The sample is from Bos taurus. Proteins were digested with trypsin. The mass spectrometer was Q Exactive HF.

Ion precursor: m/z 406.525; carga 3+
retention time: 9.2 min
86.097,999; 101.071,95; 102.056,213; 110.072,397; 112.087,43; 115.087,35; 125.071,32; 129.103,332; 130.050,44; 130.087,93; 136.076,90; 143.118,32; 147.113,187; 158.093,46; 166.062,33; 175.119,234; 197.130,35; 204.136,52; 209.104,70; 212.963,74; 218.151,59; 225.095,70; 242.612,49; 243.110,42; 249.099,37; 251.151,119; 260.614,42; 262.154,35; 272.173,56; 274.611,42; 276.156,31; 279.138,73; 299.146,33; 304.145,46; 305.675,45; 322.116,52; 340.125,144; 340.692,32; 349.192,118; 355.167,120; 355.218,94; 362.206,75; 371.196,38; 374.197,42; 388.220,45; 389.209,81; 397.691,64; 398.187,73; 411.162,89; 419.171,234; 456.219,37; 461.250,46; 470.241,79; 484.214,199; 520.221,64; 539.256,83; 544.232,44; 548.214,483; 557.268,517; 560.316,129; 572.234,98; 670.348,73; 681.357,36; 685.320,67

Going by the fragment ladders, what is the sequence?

The precursor, m/z 406.525 with charge state 3+, has neutral mass 1216.553 Da.

Reading from the C-terminal end, the y series starts at water plus a proton (19.018):
y1 147.113: +128.095 = K
y2 218.151: +71.038 = A
y4 470.241: +252.090 = a gap that may be D + H (this step gives no order)
y5 557.268: +87.027 = S
y6 670.348: +113.080 = L/I
From: last y ion; to: whole peptide (MH+); difference: 547.21 = unidentified residues

b ladder as read from the N-terminus, with a proton (1.007) as the base:
b2 304.145: +303.138 = a gap that may be M(+15.99) + R (this step gives no order)
b3 419.171: +115.026 = D
b4 548.214: +129.043 = E

What the steps support is <gap 303.138>DELS<gap 252.090>AK; they leave the rest open. Each L may be isoleucine.

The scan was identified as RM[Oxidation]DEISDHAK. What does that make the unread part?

The gap of 303.138 is RM[Oxidation], calculated 303.137.
The gap of 252.090 is DH, calculated 252.086.
The peptide's calculated mass is 1216.551 Da.

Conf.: confident, 99%
Fragment ions: L/I immonium (86.097) | y5 (557.268) | b4 (548.214) | H immonium (110.072) | y1-18 (129.103) | b3 (419.171) | E immonium (102.056) | b4-64 (484.214) | y1 (147.113) | internal SDH (340.125) | y1-17 (130.087) | internal SDHA (411.162) | y5-18 (539.256) | y4 (470.241) | y6 (670.348) | y5(2+) (279.138) | internal HA (209.104) | a4 (520.221) | y2 (218.151) | internal SDH-18 (322.116) | b2 (304.145) | R-17 immonium (112.087) | b4(2+) (274.611)